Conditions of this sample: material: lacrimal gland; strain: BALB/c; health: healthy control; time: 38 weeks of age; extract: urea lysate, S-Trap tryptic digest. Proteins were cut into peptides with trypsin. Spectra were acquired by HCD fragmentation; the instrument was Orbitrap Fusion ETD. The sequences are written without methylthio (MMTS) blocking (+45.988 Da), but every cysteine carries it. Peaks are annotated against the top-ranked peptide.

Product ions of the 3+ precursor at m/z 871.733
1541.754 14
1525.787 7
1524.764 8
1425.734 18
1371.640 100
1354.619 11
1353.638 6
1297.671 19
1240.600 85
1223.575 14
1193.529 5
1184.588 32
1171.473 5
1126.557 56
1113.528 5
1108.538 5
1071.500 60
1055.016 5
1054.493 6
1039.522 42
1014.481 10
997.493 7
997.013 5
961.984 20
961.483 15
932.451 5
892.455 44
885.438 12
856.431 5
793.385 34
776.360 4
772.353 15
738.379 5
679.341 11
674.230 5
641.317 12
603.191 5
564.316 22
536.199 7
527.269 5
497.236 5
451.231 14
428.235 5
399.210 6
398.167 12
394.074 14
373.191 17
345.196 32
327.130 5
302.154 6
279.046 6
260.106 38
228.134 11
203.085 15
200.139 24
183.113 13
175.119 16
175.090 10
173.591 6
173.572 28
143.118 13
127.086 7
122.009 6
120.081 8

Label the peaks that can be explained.
175.119: y1
399.210: y3
527.269: y4
641.317: y5
772.353: y6
885.438: y7
1014.481: y8
1071.500: y9
1184.588: y10
1297.671: y11
1425.734: y12
961.483: y17²⁺
1193.529: y21²⁺
228.134: b2
603.191: b5-H2O
674.230: b6-H2O
200.139: a2
327.130: int(PDN)
394.074: int(CED)
398.167: int(APDN)
497.236: int(PDNAV)
961.984: y17²⁺ M+1

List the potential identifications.
QVCEDAPDNAVQLLGELMNQSHR (prob. 99%)

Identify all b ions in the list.
b2.

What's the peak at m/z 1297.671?
The ion observed at m/z 1297.671 is y11. It represents the last 11 residues (LLGELMNQSHR), charge 1+.